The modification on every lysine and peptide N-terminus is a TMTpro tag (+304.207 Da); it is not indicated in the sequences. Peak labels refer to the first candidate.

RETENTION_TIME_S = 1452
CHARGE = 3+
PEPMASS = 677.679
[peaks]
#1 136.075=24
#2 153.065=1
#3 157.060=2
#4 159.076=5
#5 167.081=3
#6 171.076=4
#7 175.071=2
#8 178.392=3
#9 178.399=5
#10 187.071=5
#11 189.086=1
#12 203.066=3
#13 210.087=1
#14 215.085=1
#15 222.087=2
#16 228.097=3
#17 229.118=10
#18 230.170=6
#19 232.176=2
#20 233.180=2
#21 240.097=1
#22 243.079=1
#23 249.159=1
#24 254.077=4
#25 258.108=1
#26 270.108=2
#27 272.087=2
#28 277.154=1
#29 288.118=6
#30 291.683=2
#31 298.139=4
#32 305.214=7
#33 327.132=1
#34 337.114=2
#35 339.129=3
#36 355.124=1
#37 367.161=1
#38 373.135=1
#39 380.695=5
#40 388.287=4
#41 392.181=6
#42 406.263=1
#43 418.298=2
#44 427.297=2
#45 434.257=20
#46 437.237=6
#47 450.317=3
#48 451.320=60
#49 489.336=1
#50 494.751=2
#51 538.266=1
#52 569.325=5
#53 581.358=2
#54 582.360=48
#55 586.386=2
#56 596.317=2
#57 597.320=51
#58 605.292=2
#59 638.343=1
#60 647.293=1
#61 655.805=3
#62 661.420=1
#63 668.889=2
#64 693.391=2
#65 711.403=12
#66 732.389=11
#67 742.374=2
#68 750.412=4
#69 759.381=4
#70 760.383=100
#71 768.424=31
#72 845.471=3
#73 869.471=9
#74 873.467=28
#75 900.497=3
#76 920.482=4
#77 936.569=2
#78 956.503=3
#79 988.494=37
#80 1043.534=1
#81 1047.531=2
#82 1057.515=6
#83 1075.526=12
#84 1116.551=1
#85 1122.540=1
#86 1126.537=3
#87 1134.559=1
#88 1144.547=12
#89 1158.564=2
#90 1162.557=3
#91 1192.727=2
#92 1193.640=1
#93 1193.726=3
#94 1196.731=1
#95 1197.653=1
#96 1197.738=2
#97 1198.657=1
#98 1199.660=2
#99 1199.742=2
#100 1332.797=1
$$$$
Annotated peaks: Y immonium at 136.075, internal SS-18 at 157.060, internal TG at 159.076, internal ST-18 at 171.076, internal SS at 175.071, internal GE at 187.071, internal ST at 189.086, internal DS at 203.066, internal LD at 229.118, internal YL-28 at 249.159, internal TGE-18 at 270.108, internal YL at 277.154, internal TGE at 288.118, y2^2 at 291.683, cleaved tag at 305.214, internal YY at 327.132, internal YLD at 392.181, a1 at 406.263, b1 at 434.257, y1 at 451.320, a2 at 569.325, y2 at 582.360, b2 at 597.320, y3-18 at 693.391, y3 at 711.403, a3 at 732.389, b3-18 at 742.374, y4-18 at 750.412, b3 at 760.383, y4 at 768.424, a4 at 845.471, y5 at 869.471, b4 at 873.467, y6 at 956.503, b5 at 988.494, y7 at 1043.534, a6 at 1047.531, b6-18 at 1057.515, b6 at 1075.526, a7 at 1134.559, b7-18 at 1144.547, y8 at 1158.564, b7 at 1162.557
Candidate: EYYLDSSTGEMK, probability 99%
Modifications: only the fixed ones
Elemental formula: C77[13C]14H141N15[15N]4O30S
Explained intensity: 81%
Bond coverage: 11 of 11
Organism: Saccharomyces cerevisiae
Order not fixed by the main ion series: none

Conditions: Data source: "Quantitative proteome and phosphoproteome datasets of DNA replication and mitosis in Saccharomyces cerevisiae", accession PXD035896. The sample was prepared from Saccharomyces cerevisiae. Conditions of this sample: strain: W303; material: cells; genotype: wild type; medium: YEPD (yeast extract, peptone, glucose); method: TMT isobaric labelling. Proteins were subjected to digestion with trypsin. These are HCD spectra.